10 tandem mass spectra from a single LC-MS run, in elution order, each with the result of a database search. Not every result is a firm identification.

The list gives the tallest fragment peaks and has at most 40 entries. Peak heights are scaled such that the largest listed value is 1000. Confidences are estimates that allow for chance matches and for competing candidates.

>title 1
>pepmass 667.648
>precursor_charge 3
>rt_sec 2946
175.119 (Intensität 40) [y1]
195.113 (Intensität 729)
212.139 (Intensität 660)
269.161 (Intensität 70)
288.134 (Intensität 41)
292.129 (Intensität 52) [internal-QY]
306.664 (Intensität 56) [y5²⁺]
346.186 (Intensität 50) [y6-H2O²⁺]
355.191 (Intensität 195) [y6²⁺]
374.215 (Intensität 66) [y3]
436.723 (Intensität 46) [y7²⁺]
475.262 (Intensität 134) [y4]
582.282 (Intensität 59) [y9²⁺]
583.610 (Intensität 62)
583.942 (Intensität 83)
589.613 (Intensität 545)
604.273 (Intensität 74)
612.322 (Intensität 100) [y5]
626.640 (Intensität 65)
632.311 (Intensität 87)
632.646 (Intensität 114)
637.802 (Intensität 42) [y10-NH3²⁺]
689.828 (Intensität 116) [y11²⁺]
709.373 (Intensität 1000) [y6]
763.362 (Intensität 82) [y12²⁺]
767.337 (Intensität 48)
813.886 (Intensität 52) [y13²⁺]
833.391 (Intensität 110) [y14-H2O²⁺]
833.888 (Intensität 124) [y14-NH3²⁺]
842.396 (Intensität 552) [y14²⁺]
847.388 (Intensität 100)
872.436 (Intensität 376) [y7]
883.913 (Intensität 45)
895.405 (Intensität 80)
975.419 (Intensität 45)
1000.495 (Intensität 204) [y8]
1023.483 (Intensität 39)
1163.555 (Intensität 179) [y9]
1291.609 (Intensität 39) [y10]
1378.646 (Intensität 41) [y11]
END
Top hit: K[Acetyl]M[Oxidation]GTFSQYQYPHTQAR (0.60) or [Acetyl]-KM[Oxidation]GTFSQYQYPHTQAR (0.30)

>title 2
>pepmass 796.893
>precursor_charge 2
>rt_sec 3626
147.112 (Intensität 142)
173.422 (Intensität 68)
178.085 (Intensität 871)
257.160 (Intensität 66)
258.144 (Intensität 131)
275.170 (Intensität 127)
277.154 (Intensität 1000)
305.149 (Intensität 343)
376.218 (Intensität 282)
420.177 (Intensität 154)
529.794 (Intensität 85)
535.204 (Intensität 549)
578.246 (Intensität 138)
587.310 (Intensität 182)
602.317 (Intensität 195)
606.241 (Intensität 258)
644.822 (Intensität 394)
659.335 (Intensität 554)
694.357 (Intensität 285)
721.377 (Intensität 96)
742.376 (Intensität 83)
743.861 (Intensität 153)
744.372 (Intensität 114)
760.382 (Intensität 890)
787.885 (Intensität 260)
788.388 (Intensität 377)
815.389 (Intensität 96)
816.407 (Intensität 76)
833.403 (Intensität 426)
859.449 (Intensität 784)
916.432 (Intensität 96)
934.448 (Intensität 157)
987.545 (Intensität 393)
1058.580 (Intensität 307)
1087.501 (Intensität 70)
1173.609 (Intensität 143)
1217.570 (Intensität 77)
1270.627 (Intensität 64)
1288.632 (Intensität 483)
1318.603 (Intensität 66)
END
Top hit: unassigned

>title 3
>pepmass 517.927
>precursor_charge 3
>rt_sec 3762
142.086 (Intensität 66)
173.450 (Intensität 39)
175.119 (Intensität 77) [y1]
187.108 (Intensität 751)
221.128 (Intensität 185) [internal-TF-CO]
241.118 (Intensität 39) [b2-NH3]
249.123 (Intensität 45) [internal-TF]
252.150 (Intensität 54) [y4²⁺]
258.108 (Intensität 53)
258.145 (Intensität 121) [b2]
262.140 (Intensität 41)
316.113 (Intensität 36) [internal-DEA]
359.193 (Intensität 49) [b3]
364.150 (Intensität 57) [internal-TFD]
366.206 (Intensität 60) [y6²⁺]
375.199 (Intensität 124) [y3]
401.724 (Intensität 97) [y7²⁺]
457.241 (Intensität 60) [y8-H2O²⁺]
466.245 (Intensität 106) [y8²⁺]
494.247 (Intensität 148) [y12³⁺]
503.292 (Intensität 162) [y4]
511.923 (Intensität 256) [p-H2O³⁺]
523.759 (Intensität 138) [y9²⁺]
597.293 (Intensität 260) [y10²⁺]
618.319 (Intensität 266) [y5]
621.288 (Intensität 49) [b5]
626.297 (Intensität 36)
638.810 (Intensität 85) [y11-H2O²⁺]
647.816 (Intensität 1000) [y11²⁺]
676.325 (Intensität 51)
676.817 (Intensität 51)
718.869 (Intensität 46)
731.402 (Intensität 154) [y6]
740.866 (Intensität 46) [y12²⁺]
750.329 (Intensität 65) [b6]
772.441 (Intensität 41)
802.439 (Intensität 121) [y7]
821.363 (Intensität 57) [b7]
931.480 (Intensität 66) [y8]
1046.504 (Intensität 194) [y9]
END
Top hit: AK[Carboxymethyl]TFDEALDKAER (0.75)

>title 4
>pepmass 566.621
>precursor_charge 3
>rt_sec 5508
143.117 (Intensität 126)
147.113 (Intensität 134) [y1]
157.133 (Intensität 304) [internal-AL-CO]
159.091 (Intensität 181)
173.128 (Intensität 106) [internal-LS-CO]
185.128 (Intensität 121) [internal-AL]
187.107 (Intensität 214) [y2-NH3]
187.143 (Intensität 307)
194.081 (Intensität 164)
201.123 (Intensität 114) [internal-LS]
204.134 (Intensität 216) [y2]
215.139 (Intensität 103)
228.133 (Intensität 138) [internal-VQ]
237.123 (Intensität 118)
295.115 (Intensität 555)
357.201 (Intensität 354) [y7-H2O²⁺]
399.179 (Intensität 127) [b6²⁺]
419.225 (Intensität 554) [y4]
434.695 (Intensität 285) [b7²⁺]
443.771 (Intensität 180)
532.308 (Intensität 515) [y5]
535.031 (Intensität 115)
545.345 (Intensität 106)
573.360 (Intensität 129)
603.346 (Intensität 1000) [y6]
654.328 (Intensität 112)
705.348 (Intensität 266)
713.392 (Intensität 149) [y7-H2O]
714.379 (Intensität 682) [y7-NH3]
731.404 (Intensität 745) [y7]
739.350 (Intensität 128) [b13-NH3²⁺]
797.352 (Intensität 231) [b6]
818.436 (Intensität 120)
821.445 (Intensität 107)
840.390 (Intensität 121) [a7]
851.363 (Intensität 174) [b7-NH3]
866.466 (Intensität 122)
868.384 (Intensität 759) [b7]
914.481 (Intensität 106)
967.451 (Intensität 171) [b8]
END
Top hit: YNK[Carboxymethyl]GFEAVQALSQGK (0.65)

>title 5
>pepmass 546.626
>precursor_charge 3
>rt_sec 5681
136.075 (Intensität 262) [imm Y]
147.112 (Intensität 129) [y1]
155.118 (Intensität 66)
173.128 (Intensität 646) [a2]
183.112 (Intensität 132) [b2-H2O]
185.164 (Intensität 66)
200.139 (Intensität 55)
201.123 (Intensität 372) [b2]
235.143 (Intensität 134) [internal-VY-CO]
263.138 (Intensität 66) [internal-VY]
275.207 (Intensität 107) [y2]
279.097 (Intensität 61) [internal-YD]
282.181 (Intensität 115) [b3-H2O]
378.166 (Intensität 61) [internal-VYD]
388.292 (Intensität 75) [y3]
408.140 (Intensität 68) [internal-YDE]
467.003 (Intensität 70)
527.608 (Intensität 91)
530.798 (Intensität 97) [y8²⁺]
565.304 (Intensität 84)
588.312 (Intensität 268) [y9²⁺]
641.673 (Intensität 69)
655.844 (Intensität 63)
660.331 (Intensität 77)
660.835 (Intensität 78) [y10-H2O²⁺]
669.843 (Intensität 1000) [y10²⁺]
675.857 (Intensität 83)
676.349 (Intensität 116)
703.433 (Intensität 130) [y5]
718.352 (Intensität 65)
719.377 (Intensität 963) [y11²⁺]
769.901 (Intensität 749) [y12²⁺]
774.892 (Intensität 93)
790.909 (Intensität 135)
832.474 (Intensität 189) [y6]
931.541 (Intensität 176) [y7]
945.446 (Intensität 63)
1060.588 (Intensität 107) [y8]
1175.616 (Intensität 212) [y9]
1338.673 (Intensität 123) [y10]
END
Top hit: VTVYDEVEK[Carboxymethyl]EIKK (0.75)

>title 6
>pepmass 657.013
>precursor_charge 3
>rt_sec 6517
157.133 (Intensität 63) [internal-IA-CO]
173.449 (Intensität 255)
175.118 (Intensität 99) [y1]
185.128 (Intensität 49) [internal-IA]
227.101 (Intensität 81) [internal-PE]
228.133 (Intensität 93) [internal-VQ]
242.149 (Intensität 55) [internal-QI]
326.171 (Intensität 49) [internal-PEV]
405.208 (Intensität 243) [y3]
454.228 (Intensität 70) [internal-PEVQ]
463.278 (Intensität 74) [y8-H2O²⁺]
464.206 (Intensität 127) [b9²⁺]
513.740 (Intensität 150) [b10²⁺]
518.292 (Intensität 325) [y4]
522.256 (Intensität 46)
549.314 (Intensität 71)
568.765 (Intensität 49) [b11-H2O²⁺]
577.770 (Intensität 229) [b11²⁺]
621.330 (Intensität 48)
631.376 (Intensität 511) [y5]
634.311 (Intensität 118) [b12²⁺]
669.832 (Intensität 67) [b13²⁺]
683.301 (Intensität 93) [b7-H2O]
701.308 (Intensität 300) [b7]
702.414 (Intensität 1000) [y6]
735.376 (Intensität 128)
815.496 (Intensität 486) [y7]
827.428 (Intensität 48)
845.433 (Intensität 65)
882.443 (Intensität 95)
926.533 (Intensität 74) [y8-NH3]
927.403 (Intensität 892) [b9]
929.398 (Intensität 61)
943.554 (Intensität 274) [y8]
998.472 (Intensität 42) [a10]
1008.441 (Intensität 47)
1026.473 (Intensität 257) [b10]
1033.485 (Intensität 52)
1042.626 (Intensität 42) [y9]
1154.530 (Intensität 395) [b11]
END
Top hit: K[Carboxymethyl]PGDTGSPEVQIAILTER (0.65)

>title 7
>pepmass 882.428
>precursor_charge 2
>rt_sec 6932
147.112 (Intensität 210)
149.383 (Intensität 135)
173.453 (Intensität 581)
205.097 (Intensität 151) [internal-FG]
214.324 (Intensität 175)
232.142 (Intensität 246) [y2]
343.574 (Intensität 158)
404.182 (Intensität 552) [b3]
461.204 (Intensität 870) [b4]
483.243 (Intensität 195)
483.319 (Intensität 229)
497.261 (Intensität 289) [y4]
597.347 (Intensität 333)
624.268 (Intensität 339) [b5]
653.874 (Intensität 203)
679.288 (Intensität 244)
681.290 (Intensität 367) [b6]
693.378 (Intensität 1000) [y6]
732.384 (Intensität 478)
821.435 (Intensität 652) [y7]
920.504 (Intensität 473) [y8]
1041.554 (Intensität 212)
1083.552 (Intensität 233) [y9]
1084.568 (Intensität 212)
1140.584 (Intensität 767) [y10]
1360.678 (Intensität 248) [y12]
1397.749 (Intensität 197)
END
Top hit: [Formyl]-DIFGYGYVQPVHQGR (0.90)

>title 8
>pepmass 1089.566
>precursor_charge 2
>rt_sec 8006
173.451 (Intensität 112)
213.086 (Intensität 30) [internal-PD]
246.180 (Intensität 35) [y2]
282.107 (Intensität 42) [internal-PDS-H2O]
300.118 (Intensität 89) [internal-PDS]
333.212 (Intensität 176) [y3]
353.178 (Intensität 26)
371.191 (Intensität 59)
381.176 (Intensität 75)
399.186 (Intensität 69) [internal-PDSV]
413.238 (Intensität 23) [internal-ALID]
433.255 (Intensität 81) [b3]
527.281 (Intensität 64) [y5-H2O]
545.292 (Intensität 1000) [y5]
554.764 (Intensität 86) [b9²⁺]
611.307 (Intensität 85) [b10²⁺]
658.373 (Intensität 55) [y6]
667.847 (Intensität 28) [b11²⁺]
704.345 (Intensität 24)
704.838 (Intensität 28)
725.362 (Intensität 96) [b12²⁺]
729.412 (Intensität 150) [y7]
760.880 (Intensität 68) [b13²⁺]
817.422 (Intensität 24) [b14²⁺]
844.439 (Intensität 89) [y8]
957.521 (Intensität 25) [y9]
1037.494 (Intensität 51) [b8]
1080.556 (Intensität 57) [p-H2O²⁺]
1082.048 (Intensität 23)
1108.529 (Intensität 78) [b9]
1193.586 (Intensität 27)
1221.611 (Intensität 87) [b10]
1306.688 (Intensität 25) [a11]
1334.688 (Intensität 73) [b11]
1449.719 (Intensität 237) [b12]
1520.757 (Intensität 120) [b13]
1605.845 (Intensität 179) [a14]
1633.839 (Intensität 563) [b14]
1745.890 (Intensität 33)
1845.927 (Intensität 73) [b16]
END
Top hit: LYRPFC[+58.0055]AQALIDAIPDSVK (0.40)

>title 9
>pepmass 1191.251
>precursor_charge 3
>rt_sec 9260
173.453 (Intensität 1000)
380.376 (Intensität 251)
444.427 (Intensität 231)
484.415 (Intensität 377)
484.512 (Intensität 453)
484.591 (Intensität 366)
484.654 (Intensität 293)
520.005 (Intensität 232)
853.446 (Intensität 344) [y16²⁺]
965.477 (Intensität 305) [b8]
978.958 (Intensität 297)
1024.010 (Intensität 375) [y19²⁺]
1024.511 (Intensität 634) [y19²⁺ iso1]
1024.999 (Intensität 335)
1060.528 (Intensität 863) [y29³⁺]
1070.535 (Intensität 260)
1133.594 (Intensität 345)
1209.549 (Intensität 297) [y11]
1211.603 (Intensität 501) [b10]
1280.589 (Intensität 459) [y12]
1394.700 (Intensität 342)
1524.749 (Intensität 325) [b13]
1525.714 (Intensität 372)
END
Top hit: YLDPPLHEFVPTDPEDIKALAEDMGMTVEAVK isolated at M+1 (0.60)

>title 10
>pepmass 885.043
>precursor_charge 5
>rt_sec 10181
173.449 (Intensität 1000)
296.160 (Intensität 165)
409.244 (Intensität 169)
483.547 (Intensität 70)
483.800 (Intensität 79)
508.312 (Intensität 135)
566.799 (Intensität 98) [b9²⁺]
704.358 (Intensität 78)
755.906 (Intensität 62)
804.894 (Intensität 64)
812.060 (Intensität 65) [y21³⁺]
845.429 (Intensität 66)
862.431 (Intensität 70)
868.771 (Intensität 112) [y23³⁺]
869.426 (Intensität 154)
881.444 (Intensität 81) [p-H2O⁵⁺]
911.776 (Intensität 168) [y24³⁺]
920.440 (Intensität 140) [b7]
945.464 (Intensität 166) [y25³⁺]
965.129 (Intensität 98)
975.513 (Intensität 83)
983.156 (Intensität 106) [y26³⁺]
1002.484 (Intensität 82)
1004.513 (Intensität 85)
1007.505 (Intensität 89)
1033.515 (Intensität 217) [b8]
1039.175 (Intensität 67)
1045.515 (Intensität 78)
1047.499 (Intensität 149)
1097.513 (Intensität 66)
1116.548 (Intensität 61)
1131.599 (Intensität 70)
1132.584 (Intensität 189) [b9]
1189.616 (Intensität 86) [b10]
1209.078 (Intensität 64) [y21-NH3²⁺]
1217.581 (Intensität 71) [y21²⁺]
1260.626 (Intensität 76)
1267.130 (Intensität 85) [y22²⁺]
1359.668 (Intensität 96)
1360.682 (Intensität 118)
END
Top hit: K[Carboxymethyl]VNEDIYLVGVDALTEAVQNVLEDKQTGTVFNDHFSQAR (0.35)

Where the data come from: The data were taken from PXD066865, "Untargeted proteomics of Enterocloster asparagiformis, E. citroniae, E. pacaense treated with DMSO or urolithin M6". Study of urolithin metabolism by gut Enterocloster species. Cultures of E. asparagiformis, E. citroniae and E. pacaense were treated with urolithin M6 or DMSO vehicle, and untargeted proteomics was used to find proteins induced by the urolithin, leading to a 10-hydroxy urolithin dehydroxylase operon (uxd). Conditions of this sample: material: cell lysate; treatment: vehicle (DMSO); time: 4 h. The protease used was trypsin. The experiment used Orbitrap Fusion as its mass spectrometer.